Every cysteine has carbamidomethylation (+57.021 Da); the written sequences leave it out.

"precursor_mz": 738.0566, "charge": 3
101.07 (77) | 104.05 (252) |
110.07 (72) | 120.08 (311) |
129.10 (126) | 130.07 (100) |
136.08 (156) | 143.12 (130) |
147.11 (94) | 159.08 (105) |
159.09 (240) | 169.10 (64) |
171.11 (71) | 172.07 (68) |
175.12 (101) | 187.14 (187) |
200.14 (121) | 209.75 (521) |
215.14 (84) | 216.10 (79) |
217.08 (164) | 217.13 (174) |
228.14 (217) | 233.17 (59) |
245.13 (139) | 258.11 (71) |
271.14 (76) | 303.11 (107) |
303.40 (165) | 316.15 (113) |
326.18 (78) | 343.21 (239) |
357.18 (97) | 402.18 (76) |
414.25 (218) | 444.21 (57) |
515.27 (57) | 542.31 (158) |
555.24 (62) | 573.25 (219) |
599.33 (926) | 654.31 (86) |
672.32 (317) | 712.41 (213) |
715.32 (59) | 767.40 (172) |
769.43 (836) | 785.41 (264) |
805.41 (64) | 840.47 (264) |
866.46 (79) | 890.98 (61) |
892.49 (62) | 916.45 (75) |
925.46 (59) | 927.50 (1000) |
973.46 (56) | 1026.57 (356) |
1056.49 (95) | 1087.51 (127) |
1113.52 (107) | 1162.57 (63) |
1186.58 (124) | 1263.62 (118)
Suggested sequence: TDVQEVIMGNVVSAGLGQAPAR (very strong)
Mods: none; Mass error: +7.3 ppm; Explained intensity: 71%; Protein: Acetyl-CoA acetyltransferase 1, isoform A (Acat1, Q9W3N9); Position in protein: 67-88; Residues whose order the peaks leave open: T1-D2, P20-A21
Fragment ions:
| m/z | ion |
|---|---|
| 101.07 | Q immonium |
| 104.05 | M immonium |
| 143.12 | int GL-CO |
| 159.08 | int SA |
| 169.10 | int AP |
| 171.11 | int GL |
| 172.07 | int GN |
| 175.12 | y1 |
| 200.14 | int VQ-CO |
| 216.10 | int SAG |
| 217.08 | b2 |
| 228.14 | int VQ |
| 258.11 | int QE |
| 271.14 | int GNV |
| 303.11 | int MGN |
| 316.15 | b3 |
| 326.18 | y3-NH3 |
| 343.21 | y3 |
| 357.18 | int VQE |
| 402.18 | int MGNV |
| 414.25 | y4 |
| 444.21 | b4 |
| 542.31 | y5 |
| 555.24 | b5-H2O |
| 573.25 | b5 |
| 599.33 | y6 |
| 654.31 | b6-H2O |
| 672.32 | b6 |
| 712.41 | y7 |
| 767.40 | b7-H2O |
| 769.43 | y8 |
| 785.41 | b7 |
| 840.47 | y9 |
| 916.45 | b8 |
| 927.50 | y10 |
| 973.46 | b9 |
| 1026.57 | y11 |
| 1087.51 | b10 |
| 1186.58 | b11 |

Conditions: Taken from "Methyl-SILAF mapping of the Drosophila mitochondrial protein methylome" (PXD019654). The sample derives from Drosophila melanogaster. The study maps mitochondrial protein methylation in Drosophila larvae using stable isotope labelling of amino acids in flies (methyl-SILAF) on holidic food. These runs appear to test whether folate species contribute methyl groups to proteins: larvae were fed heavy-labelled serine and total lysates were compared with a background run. The peptides result from digestion with trypsin. The method of fragmentation was HCD.